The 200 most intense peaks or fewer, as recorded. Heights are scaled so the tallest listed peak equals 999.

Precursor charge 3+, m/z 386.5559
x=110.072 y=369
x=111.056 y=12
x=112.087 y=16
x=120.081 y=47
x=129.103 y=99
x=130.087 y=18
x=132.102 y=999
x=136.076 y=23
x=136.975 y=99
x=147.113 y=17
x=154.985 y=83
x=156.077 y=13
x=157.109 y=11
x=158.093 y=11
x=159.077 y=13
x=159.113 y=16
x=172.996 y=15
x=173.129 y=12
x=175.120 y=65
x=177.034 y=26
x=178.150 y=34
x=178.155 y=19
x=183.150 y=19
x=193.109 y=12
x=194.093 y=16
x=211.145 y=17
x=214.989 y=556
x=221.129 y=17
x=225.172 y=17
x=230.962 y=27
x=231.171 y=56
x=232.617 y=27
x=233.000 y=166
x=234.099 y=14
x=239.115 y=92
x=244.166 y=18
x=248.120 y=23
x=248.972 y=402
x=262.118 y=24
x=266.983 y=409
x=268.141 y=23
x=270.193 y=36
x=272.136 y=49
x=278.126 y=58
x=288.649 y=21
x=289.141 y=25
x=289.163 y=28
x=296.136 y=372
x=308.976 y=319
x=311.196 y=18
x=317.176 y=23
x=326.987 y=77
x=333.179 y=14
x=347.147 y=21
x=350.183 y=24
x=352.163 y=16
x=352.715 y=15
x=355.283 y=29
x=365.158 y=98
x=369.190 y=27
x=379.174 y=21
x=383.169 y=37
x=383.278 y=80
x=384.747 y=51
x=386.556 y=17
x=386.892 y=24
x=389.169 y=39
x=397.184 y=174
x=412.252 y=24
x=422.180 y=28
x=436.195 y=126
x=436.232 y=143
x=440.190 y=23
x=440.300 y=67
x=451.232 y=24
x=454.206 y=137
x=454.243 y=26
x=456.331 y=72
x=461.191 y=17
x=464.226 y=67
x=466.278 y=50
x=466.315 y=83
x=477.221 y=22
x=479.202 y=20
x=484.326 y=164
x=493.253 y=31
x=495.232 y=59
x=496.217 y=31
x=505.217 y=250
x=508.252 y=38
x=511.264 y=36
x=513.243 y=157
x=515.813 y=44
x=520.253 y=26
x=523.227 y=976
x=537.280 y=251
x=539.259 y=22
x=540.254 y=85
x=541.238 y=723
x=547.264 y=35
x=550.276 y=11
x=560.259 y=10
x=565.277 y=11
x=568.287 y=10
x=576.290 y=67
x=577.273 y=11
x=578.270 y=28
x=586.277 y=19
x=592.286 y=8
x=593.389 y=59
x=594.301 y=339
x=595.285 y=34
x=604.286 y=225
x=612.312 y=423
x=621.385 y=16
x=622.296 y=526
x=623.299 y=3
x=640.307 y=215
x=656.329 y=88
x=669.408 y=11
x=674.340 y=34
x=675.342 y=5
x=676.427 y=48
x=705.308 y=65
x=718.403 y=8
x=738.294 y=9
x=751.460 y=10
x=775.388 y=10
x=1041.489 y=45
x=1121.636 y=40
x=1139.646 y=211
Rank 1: RLLTHTFNR, 0.90
Elemental formula: C51H84N18O13; Mass error: -0.6 ppm; Share of listed intensity explained: 14%; Bond coverage: 7 of 8; Stretches of unproven order: R1-L2
Fragment ions: imm(H) at 110.072; imm(R-NH3) at 112.087; imm(F) at 120.081; y1-H2O+ at 157.109; y1-NH3+ at 158.093; y1+ at 175.120; b2+ at 270.193; y2-NH3+ at 272.136; y2+ at 289.163; b5++ at 311.196; b6-H2O++ at 352.715; a3+ at 355.283; b3+ at 383.278; precursor+++ at 386.556; y3+ at 436.232; a4+ at 456.331; b4-H2O+ at 466.315; b4+ at 484.326; y4-NH3+ at 520.253; y4+ at 537.280; a5+ at 593.389; b5+ at 621.385; y5-H2O+ at 656.329; y5+ at 674.340; y5+ M+1 at 675.342; y6+ at 775.388

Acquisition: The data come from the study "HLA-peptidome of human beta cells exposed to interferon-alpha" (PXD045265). Sample: Homo sapiens. Recorded for this sample: strain: ECN90 beta-cell line; material: pancreatic beta cells; treatment: interferon-alpha; fraction: odd HPLC fractions pool. Note that the peptides were measured with no protease digestion. Which instrument? Q Exactive HF.